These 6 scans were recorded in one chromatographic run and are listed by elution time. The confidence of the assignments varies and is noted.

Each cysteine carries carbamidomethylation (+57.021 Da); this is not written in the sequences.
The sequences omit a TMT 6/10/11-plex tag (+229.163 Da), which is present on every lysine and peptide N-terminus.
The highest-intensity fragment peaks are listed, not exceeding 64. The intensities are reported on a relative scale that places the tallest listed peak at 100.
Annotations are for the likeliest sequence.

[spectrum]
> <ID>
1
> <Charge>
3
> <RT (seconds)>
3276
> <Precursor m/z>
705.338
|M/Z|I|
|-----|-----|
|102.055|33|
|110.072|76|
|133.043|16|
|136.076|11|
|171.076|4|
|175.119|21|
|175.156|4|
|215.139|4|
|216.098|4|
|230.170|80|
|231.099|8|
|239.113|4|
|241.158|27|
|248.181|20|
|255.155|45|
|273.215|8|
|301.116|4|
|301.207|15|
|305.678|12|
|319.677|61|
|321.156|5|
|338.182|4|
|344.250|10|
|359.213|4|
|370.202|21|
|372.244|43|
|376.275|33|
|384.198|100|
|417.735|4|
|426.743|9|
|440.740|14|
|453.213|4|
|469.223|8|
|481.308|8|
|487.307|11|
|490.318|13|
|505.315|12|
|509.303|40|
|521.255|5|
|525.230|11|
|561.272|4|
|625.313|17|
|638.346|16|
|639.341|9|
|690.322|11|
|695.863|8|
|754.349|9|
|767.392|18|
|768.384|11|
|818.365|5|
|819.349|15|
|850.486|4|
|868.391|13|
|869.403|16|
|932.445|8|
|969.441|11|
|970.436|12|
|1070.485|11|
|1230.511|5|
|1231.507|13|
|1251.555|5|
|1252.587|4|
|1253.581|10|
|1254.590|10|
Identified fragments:
ion	m/z
y1 +K	376.275
y2 +N	490.318
b1 +E	359.213
b3 +SN(deam)	561.272
b4 +E	690.322
b5 +E	819.349
b6 +L	932.445
y13-18^2	869.403
immonium E	102.055
immonium C(cam)	133.043
tag ion	230.170
Potential peptides:
1. ESN(deam)EELTESCNTNK (confidence 70%)
2. something else (confidence 30%)

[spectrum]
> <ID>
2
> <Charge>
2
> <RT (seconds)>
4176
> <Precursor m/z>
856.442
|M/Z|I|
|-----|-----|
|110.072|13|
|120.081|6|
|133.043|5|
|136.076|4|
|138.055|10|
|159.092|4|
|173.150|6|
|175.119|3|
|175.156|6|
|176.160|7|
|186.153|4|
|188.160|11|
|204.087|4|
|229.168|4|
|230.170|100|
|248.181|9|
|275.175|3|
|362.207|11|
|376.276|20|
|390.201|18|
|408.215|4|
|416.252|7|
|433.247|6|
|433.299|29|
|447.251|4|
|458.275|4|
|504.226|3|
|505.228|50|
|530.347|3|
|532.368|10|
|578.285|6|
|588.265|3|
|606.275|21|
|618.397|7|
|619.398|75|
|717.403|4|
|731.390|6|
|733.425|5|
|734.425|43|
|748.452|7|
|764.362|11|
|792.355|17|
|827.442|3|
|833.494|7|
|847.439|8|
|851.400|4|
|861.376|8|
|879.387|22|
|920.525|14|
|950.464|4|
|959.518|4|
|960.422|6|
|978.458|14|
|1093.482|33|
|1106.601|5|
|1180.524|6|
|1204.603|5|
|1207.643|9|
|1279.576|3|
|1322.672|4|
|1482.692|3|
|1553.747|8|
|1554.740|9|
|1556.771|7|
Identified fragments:
ion	m/z
y1 +K	376.276
y2 +G	433.299
y3 +V	532.368
y4 +S	619.398
y5 +N(deam)	734.425
y6 +V	833.494
y7 +S	920.525
y8 +W	1106.601
y9 +T	1207.643
y10 +D	1322.672
b1 +C	390.201
b2 +D	505.228
b3 +T	606.275
b4 +W	792.355
b5 +S	879.387
b6 +V	978.458
b7 +N(deam)	1093.482
b8 +S	1180.524
b9 +V	1279.576
y5-17	717.403
b3-18	588.265
b5-18	861.376
a1	362.207
a3	578.285
a4	764.362
a6	950.464
precursor-18^2	847.439
immonium C(cam)	133.043
immonium W	159.092
tag ion	230.170
Potential peptides:
1. CDTWSVN(deam)SVGK (confidence 99%)
PTMs: deamidation on N7 | Explained intensity: 74% | Protein: Serotransferrin (TF, A0ABI7XZV6) | Location: 379-389

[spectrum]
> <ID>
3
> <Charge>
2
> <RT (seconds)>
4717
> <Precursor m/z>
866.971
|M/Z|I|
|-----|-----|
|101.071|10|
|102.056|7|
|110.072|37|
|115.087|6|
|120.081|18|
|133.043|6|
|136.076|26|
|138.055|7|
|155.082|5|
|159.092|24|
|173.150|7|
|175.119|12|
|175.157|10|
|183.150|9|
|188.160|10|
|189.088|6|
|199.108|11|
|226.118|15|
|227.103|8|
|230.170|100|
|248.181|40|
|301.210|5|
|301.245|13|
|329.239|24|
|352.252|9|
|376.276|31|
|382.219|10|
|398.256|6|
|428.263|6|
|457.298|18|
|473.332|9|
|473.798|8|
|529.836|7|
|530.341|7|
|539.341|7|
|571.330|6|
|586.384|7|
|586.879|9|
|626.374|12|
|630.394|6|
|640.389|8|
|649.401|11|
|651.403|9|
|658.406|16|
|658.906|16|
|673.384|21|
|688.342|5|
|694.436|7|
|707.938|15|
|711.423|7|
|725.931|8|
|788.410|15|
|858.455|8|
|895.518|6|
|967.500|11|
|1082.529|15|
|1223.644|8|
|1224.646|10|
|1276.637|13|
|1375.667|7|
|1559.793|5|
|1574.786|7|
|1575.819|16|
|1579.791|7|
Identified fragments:
ion	m/z
y1 +K	376.276
y3 +FQ	651.403
y8	1276.637
b1 +V	329.239
b2 +Q	457.298
b6	967.500
b7 +D	1082.529
a1	301.245
precursor-17^2	858.455
immonium Q	101.071
immonium F	120.081
immonium Y	136.076
tag ion	230.170
Potential peptides:
1. VQPYLDDFQK, carrying a sodium ion in place of a proton (+21.982 Da) at an undetermined site (confidence 90%)
Protein: Apolipoprotein A-I (APOA1, A0ABI7YH13) | Location: 170-179

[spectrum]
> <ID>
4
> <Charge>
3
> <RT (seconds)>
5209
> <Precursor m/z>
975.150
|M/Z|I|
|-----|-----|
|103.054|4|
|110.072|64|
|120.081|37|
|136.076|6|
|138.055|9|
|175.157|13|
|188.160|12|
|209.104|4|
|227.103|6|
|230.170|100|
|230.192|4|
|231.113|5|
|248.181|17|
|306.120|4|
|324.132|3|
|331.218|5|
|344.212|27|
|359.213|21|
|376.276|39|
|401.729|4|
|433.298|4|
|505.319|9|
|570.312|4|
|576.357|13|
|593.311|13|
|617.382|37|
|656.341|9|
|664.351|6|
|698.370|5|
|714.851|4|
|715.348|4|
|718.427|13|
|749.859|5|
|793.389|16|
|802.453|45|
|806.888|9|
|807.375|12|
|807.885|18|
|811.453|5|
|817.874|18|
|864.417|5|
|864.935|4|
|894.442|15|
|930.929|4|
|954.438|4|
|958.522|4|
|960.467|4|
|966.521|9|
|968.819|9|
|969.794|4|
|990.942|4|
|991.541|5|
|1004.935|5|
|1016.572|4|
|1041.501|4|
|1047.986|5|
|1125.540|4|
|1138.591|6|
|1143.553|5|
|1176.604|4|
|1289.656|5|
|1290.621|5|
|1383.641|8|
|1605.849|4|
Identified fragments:
ion	m/z
y1 +K	376.276
y2 +E	505.319
y3 +A	576.357
y5 +PE	802.453
y5^2	401.729
y7 +TL	1016.572
y8 +C	1176.604
b1 +E	359.213
b3 +FS	593.311
b4 +A	664.351
b5 +E	793.389
b6 +T	894.442
b7 +F	1041.501
b12^2	817.874
b14^2 +LC	954.438
b15^2 +T	1004.935
a1	331.218
internal HA	209.104
internal PE	227.103
immonium H	110.072
immonium F	120.081
tag ion	230.170
Potential peptides:
1. EFSAETFTFHADLCTLPEAEK + a sodium ion in place of a proton (+21.982 Da) (site open) (confidence 90%)
Protein: Albumin (ALB, P49064) | Location: 525-545

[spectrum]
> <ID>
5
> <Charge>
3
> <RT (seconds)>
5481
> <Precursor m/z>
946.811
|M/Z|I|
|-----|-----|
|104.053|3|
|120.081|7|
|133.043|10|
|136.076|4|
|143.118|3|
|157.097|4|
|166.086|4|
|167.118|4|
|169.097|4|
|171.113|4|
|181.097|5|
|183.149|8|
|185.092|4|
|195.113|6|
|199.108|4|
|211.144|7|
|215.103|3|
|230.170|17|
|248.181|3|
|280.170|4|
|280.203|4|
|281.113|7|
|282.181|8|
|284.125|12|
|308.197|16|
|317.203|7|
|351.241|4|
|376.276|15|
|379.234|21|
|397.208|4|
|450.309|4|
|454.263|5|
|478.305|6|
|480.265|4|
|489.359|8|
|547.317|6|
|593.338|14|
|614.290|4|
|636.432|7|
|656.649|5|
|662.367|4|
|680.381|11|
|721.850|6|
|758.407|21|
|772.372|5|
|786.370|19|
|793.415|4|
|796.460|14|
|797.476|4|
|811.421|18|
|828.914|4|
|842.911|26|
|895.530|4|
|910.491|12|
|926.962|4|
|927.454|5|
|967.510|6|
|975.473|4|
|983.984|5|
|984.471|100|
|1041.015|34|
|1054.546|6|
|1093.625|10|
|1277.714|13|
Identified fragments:
ion	m/z
y1 +F	166.086
y2 +D	281.113
y7	758.407
b1 +S	317.203
b2 +H	454.263
b3 +C	614.290
b10^2	721.850
b11^2 +E	786.370
b12^2 +L	842.911
b14^2 +PA	926.962
b15^2 +D	984.471
b16^2 +L	1041.015
b15-18^2	975.473
internal AV-28	143.118
internal PP-28	167.118
internal PA	169.097
internal AV	171.113
internal LP-28	183.149
internal PP	195.113
internal LP	211.144
internal VD	215.103
internal LPA	282.181
internal PAD	284.125
internal LPP	308.197
internal PPLA	379.234
internal LPAD	397.208
internal PPLAV	478.305
immonium F	120.081
immonium C(cam)	133.043
tag ion	230.170
Potential peptides:
1. SHCISEVERDELPADLPPLAVDF (confidence 99%)
PTMs: only the fixed ones | Explained intensity: 63% | Protein: Albumin (ALB, P49064) | Location: 311-333 | Peptide ends: one end was not made by the enzyme

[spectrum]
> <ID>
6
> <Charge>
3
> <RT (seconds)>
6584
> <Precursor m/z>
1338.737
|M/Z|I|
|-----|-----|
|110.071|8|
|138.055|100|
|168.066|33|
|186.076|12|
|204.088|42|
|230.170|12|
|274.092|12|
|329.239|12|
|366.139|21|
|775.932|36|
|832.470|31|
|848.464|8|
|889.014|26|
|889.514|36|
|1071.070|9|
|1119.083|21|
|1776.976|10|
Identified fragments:
ion	m/z
y7	848.464
y20^2	1119.083
b1 +V	329.239
b11^2	775.932
b12^2 +L	832.470
b13^2 +L	889.014
immonium H	110.071
tag ion	230.170
b13^2 M+1	889.514
Potential peptides:
1. VLENTFRPQVHLLPPPSEELALNELVSLTCLVR selected as M+1 (confidence 30%)
2. VLENTFRPQVHLLPPPSEELALN(deam)ELVSLTCLVR (confidence 30%)
3. something else (confidence 40%)

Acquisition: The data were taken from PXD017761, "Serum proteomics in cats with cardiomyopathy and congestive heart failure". Sampled organism(s): Felis catus. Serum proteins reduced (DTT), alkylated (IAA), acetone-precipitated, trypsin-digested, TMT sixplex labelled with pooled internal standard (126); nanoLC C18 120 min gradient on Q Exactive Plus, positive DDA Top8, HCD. Sample conditions: material: serum. The peptides come from proteins digested with trypsin.